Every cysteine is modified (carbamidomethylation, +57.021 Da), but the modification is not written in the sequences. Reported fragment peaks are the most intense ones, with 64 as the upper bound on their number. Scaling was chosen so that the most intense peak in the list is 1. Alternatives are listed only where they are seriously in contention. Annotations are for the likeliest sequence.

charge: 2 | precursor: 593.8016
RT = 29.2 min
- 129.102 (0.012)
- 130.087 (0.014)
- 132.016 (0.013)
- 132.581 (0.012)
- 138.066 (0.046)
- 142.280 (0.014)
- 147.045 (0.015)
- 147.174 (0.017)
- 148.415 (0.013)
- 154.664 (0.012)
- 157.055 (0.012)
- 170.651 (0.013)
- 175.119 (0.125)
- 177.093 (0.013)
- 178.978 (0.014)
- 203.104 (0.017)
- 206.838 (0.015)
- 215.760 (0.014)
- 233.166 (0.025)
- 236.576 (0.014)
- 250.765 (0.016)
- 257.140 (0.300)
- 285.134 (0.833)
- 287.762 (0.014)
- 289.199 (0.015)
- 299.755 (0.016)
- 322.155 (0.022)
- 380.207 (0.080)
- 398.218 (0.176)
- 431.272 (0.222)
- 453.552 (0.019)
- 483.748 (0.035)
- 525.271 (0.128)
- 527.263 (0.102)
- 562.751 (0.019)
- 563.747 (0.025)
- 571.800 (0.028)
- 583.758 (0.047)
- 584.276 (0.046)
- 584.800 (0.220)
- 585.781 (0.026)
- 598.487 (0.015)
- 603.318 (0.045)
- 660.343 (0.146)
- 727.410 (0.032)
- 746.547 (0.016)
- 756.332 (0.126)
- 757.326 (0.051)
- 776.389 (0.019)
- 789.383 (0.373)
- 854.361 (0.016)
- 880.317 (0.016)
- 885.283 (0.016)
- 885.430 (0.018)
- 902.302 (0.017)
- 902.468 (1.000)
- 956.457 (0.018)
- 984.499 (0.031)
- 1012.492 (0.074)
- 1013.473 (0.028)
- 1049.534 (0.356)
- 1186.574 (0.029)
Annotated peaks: [(175.12, "y1 +R"), (431.27, "y4 +AGK"), (603.32, "y6 +GD"), (660.34, "y7 +G"), (789.38, "y8 +E"), (902.47, "y9 +I"), (1049.53, "y10 +F"), (525.27, "y10^2"), (285.13, "b2 +HF"), (398.22, "b3 +I"), (527.26, "b4 +E"), (584.28, "b5 +G"), (756.33, "b7 +GD"), (1012.49, "b10 +AGK"), (885.43, "y9-NH3"), (380.21, "b3-H2O"), (257.14, "a2"), (584.80, "prec-H2O^2")]
Ranking:
1. HFIEGGDAGKR (0.99)
Modifications: none | Precursor error: -0.4 ppm | Intensity explained: 83% | Bond coverage: 7 of 10 | Neutral mass: 1185.589 Da | Order not shown by the fragments: G6-D7, A8-K10

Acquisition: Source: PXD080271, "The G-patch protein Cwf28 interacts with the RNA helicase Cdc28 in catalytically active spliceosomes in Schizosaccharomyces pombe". The sample was sourced from Schizosaccharomyces pombe. Conditions of this sample: strain: h- cwf28-TAP::KanMX4; genotype: Cwf28 C-terminally TAP-tagged; material: tandem affinity purification eluate from cells; treatment: bait: Cwf28-TAP; medium: YE + 5S, 32 °C; extract: tandem affinity purification, tryptic digest. Digestion protease: trypsin. Measured on LTQ Orbitrap Elite (HCD).